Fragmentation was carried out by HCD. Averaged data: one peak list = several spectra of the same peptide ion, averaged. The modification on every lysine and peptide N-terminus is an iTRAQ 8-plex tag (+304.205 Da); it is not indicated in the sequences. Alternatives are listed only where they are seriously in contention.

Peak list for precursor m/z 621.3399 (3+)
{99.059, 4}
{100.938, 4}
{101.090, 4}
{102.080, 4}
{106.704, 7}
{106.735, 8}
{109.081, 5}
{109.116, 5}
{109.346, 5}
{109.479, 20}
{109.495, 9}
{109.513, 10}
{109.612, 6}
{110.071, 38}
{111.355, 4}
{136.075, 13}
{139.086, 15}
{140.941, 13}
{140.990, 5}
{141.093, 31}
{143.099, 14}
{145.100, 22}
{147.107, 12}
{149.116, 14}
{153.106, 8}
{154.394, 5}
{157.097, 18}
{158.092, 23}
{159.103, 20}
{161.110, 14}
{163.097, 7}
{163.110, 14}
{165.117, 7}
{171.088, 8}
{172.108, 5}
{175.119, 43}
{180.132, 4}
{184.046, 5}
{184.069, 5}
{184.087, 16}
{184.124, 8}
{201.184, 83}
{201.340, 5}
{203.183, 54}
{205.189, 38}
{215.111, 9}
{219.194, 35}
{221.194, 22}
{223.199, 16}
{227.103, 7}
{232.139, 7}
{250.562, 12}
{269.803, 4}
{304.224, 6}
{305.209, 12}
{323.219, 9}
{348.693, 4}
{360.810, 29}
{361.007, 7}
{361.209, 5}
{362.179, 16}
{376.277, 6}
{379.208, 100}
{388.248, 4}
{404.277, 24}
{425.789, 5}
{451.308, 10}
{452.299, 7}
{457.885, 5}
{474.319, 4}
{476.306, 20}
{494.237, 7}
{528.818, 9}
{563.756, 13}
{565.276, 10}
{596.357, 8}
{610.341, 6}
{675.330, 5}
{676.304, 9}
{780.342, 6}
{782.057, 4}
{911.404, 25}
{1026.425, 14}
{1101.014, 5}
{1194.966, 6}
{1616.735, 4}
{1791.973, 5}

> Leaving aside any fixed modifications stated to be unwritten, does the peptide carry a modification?
No reportable modification.

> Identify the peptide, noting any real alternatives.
{"VKDMSQADFGR": "confident"}

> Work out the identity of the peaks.
379.208 is y3, 175.119 is y1, 911.404 is y8, 404.277 is b1, 158.092 is y1-17, 476.306 is b3^2+, 362.179 is y3-17, 1026.425 is y9, 305.209 is tag ion, 565.276 is y5, 215.111 is y2-17, 676.304 is y6-17, 232.139 is y2, 494.237 is y4, 675.330 is y6-18

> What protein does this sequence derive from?
Adenosylhomocysteinase 1 (SAHH1, O23255), residues 16 to 26; the same sequence is also encoded elsewhere (other genes: 1).

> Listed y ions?
y1, y2, y3, y4, y5, y8 and y9.

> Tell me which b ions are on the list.
b1 and b3.

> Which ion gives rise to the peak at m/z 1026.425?
m/z 1026.425 is due to y9, that is, the last 9 residues (DMSQADFGR), charge 1+.